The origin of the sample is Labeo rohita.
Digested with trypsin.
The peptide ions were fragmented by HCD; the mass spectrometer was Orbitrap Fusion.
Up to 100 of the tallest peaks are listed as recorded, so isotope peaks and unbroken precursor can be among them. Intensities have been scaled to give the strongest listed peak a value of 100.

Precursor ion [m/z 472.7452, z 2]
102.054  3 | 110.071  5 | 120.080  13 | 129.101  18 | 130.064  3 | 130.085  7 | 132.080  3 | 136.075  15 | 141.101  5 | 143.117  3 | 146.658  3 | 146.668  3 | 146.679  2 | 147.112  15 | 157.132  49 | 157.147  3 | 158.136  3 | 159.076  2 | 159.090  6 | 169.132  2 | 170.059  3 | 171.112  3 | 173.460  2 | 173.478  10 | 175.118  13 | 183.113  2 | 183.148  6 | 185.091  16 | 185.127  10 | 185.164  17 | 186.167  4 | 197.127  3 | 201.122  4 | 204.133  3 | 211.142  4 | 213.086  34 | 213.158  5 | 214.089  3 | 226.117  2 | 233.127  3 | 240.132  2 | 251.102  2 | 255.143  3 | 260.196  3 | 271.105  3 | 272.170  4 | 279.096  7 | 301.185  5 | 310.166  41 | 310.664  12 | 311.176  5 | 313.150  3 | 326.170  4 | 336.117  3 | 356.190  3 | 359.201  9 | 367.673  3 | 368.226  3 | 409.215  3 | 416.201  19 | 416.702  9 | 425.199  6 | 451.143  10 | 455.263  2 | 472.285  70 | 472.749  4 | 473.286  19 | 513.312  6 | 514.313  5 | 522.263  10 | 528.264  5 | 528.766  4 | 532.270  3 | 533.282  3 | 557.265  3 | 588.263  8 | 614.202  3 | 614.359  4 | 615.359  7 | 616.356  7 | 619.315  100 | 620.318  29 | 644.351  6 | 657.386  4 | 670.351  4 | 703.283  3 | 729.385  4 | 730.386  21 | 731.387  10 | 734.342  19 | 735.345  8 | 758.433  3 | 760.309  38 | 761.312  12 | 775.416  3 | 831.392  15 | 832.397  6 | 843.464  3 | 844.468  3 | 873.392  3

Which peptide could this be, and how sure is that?
1. IPDPYSPR, 99%

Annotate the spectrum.
136.075 (imm(Y)) | 175.118 (y1) | 183.148 (a2) | 211.142 (b2) | 255.143 (y2-NH3) | 272.170 (y2) | 326.170 (b3) | 359.201 (y3) | 367.673 (y6^2) | 416.201 (y7^2) | 416.702 (y7^2+i) | 522.263 (y4) | 619.315 (y5) | 620.318 (y5+i) | 734.342 (y6) | 735.345 (y6+i) | 831.392 (y7) | 832.397 (y7+i)

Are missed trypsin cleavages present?
No.

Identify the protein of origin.
Laminin subunit beta-1-like protein (ROHU_033582, A0A498LCJ8), residues 409 to 416; number of other genes with the same peptide: 1.

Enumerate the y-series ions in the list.
y1, y2, y3, y4, y5, y6 and y7.